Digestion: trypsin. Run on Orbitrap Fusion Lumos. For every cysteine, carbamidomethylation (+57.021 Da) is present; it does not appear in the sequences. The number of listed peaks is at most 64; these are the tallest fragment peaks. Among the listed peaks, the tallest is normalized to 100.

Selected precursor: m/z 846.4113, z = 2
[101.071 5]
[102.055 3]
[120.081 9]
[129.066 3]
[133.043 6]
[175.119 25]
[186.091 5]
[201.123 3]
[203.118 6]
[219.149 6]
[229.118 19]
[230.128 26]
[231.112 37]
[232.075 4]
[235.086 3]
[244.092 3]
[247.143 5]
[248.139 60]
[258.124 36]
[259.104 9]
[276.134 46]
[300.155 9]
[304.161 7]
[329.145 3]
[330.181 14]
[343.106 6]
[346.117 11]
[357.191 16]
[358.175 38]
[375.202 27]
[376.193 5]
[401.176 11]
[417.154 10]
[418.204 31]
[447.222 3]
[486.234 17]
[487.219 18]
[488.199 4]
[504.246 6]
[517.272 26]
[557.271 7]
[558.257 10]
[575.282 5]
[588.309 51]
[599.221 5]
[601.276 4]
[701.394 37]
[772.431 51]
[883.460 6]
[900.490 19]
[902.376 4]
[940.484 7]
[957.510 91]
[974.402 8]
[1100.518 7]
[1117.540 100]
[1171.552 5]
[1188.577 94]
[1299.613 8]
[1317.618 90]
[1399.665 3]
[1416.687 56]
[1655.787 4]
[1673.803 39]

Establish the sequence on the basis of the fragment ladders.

In neutral form, the 2+ precursor at m/z 846.4113 has a mass of 1690.808 Da.

From the C-terminus, the y series, with water plus one proton (19.018) as its origin:
y1 175.119: +156.101 = R
y2 304.161: +129.042 = E
y3 418.204: +114.043 = N
y4 517.272: +99.068 = V
y5 588.309: +71.037 = A
y6 701.394: +113.085 = L/I
y7 772.431: +71.037 = A
y8 900.490: +128.059 = Q
y9 957.510: +57.020 = G
y10 1117.540: +160.030 = C(+57.02)
y11 1188.577: +71.037 = A
y12 1317.618: +129.041 = E
y13 1416.687: +99.069 = V
Subtract the last y ion from the whole peptide (MH+): 275.13 = tentatively F + Q, or K + M(+15.99), order unknown

b series, read from the N-terminus, beginning at a proton (1.007):
b2 276.134: +275.127 = tentatively F + Q, or K + M(+15.99), order unknown
b3 375.202: +99.068 = V
b4 504.246: +129.044 = E
b5 575.282: +71.036 = A

Sequence with mass gaps: <gap 275.127>VEACGQALAVNER. Leu and Ile weigh the same, so both are written L.

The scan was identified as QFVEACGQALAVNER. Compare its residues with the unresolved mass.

275.127 = QF (calculated 275.127)
Calculated mass 1690.810 Da; observed 1690.808 Da.

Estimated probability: 0.99
Ion assignments:
m/z 101.07: a1
m/z 102.06: Imm-E
m/z 120.08: Imm-F
m/z 133.04: Imm-C(cam)
m/z 175.12: y1
m/z 201.12: internal VE-CO
m/z 219.15: internal FV-CO
m/z 229.12: internal VE
m/z 232.08: internal AC
m/z 244.09: internal NE
m/z 247.14: internal FV
m/z 248.14: a2
m/z 258.12: b2-H2O
m/z 259.10: b2-NH3
m/z 276.13: b2
m/z 300.16: internal VEA
m/z 304.16: y2
m/z 346.12: internal CGQ
m/z 357.19: b3-H2O
m/z 358.18: b3-NH3
m/z 375.20: b3
m/z 401.18: y3-NH3
m/z 417.15: internal ACGQ
m/z 418.20: y3
m/z 447.22: internal FVEA
m/z 486.23: b4-H2O
m/z 487.22: b4-NH3
m/z 504.25: b4
m/z 517.27: y4
m/z 557.27: b5-H2O
m/z 558.26: b5-NH3
m/z 575.28: b5
m/z 588.31: y5
m/z 701.39: y6
m/z 772.43: y7
m/z 883.46: y8-NH3
m/z 900.49: y8
m/z 902.38: b8-H2O
m/z 940.48: y9-NH3
m/z 957.51: y9
m/z 974.40: b9-NH3
m/z 1100.52: y10-NH3
m/z 1117.54: y10
m/z 1171.55: y11-NH3
m/z 1188.58: y11
m/z 1299.61: y12-H2O
m/z 1317.62: y12
m/z 1399.67: y13-NH3
m/z 1416.69: y13